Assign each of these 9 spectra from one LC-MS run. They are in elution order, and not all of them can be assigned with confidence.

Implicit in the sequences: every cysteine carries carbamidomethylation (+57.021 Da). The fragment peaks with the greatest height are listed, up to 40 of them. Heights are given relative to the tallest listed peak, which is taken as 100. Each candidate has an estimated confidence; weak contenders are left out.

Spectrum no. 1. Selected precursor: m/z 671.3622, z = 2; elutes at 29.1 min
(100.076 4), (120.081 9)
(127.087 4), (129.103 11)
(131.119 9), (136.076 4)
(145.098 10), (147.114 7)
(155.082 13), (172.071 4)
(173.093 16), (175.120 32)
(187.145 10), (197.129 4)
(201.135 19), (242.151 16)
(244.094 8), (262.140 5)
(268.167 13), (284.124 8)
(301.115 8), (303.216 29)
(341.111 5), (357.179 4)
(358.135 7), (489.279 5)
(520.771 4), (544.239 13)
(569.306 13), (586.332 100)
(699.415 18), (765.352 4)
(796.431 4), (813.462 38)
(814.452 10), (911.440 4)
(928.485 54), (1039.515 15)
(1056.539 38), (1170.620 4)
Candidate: ATLQN[+0.9840]NLPGEKR, 0.95
Matched peaks:
mz,ion
145.098,a2
155.082,b2-H2O
173.093,b2
175.120,y1
242.151,internal LQ
244.094,internal QN[+0.9840]
268.167,b3-H2O
284.124,internal PGE
303.216,y2
357.179,internal LQN[+0.9840]
358.135,internal QN[+0.9840]N
489.279,y4
569.306,y5-NH3
586.332,y5
699.415,y6
796.431,y7-NH3
813.462,y7
928.485,y8
1039.515,b10
1056.539,y9

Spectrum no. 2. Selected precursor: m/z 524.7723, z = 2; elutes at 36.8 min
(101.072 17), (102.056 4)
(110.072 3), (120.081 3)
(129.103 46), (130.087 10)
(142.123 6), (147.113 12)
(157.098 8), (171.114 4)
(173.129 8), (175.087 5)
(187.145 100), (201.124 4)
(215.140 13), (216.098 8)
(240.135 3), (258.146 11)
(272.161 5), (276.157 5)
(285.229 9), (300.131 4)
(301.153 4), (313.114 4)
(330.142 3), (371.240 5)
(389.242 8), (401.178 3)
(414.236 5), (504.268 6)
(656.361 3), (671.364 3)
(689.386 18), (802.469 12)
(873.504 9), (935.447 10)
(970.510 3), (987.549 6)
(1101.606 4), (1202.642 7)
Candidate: IGETGW[+15.9949]IEK, 0.65; else LGETGW[+15.9949]IEK, 0.10
I/L variants: identical fragment masses.
Matched peaks, assuming the first:
mz,ion
102.056,imm(E)
129.103,y1-H2O
130.087,y1-NH3
147.113,y1
171.114,b2
258.146,y2-H2O
272.161,a3
276.157,y2
389.242,y3
935.447,y8

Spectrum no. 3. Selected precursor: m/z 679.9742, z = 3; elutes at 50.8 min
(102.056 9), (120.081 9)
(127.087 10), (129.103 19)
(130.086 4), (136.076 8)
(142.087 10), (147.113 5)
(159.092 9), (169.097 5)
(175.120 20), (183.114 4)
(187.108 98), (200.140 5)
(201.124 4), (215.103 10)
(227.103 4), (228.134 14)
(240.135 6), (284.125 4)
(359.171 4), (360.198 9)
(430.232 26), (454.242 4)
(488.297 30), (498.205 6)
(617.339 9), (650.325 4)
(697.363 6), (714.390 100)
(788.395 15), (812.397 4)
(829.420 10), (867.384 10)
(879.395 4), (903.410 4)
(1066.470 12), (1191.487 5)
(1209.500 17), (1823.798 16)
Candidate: DVGDESILNIDDPEKANR with a calcium ion in place of two protons (+37.947 Da) (unlocalised), 0.40
Matched peaks:
mz,ion
102.056,imm(E)
175.120,y1
183.114,internal SI-H2O
187.108,a2
200.140,internal KA
201.124,internal SI
215.103,b2
227.103,internal PE
228.134,internal LN
360.198,y3
488.297,y4
617.339,y5
697.363,y6-NH3
714.390,y6
812.397,y7-NH3
829.420,y7
903.410,y16-H2O++
1191.487,b11-H2O
1209.500,b11
1823.798,y16

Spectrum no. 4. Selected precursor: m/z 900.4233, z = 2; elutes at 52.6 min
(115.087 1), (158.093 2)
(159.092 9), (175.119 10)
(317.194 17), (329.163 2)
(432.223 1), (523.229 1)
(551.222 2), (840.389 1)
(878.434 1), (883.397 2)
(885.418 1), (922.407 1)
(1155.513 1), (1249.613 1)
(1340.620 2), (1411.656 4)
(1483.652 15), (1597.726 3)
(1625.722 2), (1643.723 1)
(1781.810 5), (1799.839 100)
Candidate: AAWAESNGLPYSVDAAR with a sodium ion in place of a proton (+21.982 Da) (unlocalised), 0.40
Matched peaks:
mz,ion
115.087,a2
158.093,y1-NH3
159.092,imm(W)
175.119,y1
317.194,y3
329.163,b3
432.223,y4
523.229,a5
551.222,b5
878.434,y8
922.407,b9
1249.613,y12
1483.652,b14
1597.726,a16
1625.722,b16
1799.839,p

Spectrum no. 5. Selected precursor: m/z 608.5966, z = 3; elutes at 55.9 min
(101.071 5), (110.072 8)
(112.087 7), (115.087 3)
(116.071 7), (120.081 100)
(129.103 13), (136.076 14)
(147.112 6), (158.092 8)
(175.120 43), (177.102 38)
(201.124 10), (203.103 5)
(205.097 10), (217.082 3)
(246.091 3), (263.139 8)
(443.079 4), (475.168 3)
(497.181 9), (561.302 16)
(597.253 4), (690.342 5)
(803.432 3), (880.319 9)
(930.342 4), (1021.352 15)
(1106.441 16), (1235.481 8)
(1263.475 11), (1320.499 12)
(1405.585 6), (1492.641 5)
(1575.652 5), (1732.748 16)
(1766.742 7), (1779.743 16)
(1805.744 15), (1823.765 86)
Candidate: no confident match

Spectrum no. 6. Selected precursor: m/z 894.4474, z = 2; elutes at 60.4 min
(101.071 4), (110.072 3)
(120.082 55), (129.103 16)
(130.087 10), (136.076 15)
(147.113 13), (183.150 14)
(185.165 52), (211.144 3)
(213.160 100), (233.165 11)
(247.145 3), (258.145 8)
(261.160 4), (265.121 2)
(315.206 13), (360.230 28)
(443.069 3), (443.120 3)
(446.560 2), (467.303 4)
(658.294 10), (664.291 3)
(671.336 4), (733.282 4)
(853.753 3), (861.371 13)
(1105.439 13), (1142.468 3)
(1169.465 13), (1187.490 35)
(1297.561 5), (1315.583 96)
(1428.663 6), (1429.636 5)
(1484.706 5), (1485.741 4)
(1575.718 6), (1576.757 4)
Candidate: IVFLPIEDNNTAYEK with a sodium ion in place of a proton (+21.982 Da) (unlocalised), 0.40
Matched peaks:
mz,ion
120.082,imm(F)
129.103,y1-H2O
130.087,y1-NH3
136.076,imm(Y)
147.113,y1
183.150,internal LP-CO
185.165,a2
211.144,internal LP
213.160,b2
233.165,internal FL-CO
247.145,internal VF
258.145,y2-H2O
261.160,internal FL
360.230,b3
658.294,y11++
1105.439,y9
1297.561,y11-H2O
1315.583,y11
1428.663,y12
1575.718,y13

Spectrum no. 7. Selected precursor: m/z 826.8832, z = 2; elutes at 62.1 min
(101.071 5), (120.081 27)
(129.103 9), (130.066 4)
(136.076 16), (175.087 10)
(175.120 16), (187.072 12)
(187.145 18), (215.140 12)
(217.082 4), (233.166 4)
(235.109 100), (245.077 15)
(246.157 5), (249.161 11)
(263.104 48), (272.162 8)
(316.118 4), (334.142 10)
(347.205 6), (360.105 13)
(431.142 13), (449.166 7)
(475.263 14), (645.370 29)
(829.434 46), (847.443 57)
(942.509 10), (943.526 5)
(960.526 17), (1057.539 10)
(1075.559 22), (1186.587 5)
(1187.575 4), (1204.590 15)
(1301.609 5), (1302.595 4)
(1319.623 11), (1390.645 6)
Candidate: DFADEDIW[+15.9949]GIQTAR, 0.90
Matched peaks:
mz,ion
101.071,imm(Q)
120.081,imm(F)
175.120,y1
187.072,internal AD
217.082,internal DE-CO
235.109,a2
245.077,internal DE
246.157,y2
263.104,b2
334.142,b3
347.205,y3
360.105,internal DED
431.142,internal ADED
449.166,b4
475.263,y4
645.370,y6
829.434,y7-H2O
847.443,y7
942.509,y8-H2O
960.526,y8
1057.539,y9-H2O
1075.559,y9
1186.587,y10-H2O
1187.575,y10-NH3
1204.590,y10
1301.609,y11-H2O
1302.595,y11-NH3
1319.623,y11
1390.645,y12

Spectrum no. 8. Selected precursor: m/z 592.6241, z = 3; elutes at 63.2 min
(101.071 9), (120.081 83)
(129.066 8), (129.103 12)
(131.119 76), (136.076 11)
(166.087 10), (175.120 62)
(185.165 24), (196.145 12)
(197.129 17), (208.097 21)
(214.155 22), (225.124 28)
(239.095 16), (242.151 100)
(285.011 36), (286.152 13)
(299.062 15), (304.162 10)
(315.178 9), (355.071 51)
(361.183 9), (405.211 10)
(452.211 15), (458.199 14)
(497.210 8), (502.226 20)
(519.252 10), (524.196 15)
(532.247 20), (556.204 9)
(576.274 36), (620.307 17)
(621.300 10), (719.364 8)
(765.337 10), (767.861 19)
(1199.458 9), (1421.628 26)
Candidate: IQIVGDDFFVTNTER with a sodium ion in place of a proton (+21.982 Da); the site is not settled, 0.90
Matched peaks:
mz,ion
101.071,imm(Q)
120.081,imm(F)
175.120,y1
214.155,a2
225.124,b2-NH3
242.151,b2
286.152,y2-H2O
304.162,y2
405.211,y3
502.226,y4-NH3
519.252,y4
620.307,y5
719.364,y6
767.861,y13++
1421.628,y12

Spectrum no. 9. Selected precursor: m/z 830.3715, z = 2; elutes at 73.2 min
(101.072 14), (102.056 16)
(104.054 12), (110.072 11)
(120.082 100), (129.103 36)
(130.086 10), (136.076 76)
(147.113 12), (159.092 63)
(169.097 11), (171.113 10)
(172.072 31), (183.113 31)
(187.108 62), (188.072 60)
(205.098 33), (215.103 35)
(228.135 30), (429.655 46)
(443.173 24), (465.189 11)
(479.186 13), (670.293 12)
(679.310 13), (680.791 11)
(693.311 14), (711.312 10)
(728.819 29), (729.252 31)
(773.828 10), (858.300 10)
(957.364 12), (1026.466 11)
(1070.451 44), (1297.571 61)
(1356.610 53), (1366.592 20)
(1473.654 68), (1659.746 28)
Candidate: LNGGYGEEVLINSAW with a calcium ion in place of two protons (+37.947 Da); the site is not settled, 0.90
Matched peaks:
mz,ion
102.056,imm(E)
136.076,imm(Y)
159.092,imm(W)
205.098,y1
228.135,b2
729.252,b7
858.300,b8
957.364,b9
1070.451,b10
1297.571,b12
1366.592,b13-H2O
1659.746,p

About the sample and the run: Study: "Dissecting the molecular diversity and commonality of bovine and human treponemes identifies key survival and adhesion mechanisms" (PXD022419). Cell pellets lysed in SDS/DTT with heating and sonication, FASP digestion with trypsin, desalted; nanoLC on a 50 cm C18 column with a 90 min gradient; Q Exactive data-dependent top-10 HCD. Conditions of this sample: material: cell pellet. The digesting enzyme was trypsin. The instrument used was Q Exactive.